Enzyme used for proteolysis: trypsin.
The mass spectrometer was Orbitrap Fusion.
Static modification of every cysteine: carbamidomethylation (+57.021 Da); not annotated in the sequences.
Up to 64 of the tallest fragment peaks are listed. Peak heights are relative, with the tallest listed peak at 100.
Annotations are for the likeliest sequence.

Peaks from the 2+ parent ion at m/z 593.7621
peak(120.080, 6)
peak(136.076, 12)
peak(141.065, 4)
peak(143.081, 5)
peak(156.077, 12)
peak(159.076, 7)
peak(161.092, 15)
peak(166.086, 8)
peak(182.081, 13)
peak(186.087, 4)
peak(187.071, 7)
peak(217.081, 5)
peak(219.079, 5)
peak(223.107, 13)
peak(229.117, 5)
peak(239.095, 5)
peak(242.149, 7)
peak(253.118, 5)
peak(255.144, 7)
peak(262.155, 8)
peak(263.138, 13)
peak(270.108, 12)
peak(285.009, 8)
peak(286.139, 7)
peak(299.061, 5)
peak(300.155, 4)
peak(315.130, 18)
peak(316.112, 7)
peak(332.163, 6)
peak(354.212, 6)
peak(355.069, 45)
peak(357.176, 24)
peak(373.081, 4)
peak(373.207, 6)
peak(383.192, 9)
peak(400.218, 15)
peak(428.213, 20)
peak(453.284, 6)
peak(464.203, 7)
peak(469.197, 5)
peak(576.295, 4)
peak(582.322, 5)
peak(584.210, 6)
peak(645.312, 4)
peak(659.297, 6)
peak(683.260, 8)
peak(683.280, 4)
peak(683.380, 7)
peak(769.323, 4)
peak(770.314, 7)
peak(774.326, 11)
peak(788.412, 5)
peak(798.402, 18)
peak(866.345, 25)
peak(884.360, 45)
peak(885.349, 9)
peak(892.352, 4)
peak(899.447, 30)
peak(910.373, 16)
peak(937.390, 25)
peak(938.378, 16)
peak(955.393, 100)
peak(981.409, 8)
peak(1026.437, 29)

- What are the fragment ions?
  y2 +AA 161.092
b2 +AD 187.071
b5 +MHE 584.210
b6 +V 683.280
b7 +S 770.314
b8 +N 884.360
b9 +A 955.393
b10 +A 1026.437
y2-18 143.081
b8-18 866.345
b9-18 937.390
b9-17 938.378
b9-18^2 469.197
a2 159.076

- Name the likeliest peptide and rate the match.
  ADMHEVSNAAAA [almost certain]

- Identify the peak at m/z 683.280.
  What appears at m/z 683.280 is b6, namely the first 6 residues (ADMHEV), charge 1+.

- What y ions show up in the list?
  y2.